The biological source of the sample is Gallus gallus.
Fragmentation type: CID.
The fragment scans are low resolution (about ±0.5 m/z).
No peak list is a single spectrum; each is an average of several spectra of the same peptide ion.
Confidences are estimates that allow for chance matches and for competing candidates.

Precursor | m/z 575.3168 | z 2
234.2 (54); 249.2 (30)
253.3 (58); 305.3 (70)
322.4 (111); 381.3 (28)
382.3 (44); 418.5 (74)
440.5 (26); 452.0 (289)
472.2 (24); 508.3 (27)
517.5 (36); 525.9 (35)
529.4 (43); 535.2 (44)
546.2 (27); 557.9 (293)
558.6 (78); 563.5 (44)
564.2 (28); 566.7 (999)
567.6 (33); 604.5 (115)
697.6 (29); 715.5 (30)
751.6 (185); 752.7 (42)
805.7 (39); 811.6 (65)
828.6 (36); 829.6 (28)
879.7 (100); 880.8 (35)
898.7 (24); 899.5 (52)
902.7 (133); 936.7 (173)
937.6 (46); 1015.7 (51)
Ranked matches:
1. VNGQFSVLASK, 99%
Modified residues: none; Matched intensity: 61%; Order not fixed by the main ion series: S10-K11
Matched peaks: [(234.2, "y2"), (305.3, "y3"), (418.5, "y4"), (517.5, "y5"), (604.5, "y6"), (751.6, "y7"), (879.7, "y8"), (440.5, "y8²⁺"), (936.7, "y9"), (525.9, "y10²⁺"), (253.3, "b3-H2O"), (381.3, "b4-H2O"), (382.3, "b4-NH3"), (529.4, "b5-NH3"), (715.5, "b7-NH3"), (828.6, "b8-NH3"), (898.7, "b9-H2O"), (566.7, "p-H2O²⁺"), (752.7, "y7 13C"), (880.8, "y8 13C"), (937.6, "y9 13C")]